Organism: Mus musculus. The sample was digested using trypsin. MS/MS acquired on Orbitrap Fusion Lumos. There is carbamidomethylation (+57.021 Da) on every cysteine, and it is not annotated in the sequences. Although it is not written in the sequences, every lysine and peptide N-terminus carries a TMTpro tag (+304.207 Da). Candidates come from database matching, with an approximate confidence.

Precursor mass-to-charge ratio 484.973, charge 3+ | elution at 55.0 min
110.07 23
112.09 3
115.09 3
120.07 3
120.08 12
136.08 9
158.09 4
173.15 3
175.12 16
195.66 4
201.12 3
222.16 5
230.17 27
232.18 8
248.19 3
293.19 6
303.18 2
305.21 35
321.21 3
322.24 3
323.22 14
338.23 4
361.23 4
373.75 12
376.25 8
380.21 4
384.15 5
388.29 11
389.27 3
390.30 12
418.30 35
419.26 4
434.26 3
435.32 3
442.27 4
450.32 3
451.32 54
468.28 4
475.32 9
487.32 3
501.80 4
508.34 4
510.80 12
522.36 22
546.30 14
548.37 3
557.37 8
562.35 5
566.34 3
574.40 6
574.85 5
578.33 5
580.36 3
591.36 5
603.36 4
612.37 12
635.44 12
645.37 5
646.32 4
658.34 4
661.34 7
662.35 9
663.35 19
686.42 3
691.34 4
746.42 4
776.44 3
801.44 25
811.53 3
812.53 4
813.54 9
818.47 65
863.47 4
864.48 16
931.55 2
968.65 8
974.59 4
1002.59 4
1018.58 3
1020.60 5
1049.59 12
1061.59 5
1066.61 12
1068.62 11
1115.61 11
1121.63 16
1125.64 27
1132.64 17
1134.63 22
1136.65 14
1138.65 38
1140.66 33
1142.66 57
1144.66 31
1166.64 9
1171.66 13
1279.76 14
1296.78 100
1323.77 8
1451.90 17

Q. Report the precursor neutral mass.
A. 1451.897 Da. Working: subtract the proton mass 1.00728 from the m/z, then multiply by 3.

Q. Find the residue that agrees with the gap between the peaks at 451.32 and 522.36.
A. With a residue mass of 71.04, alanine (A) matches the gap of 71.04.

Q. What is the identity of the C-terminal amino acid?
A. K, lysine.

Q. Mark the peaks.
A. 818.47 = b4; 451.32 = y1; 305.21 = cleaved tag; 418.30 = b1; 801.44 = b4-NH3; 522.36 = y2; 390.30 = a1; 635.44 = y3; 557.37 = b2-NH3; 574.40 = b2; 1002.59 = b6; 974.59 = a6; 501.80 = b6^2; 686.42 = b3-NH3; 112.09 = imm. R-NH3; 1018.58 = y6-NH3; 931.55 = b5

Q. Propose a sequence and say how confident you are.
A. IREDIAK
Match confidence: 85%
Competing matches: LREDLAK 15%

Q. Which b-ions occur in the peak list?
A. b1, b2, b4, b5 and b6.

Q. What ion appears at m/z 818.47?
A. The ion b4 accounts for m/z 818.47: the first 4 residues (IRED), charge 1+.

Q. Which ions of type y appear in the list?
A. y1, y2 and y3.

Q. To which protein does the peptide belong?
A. Pre-mRNA-splicing factor SLU7 (Slu7, Q8BHJ9), residues 267 to 273; it is shared, with other genes numbering 1.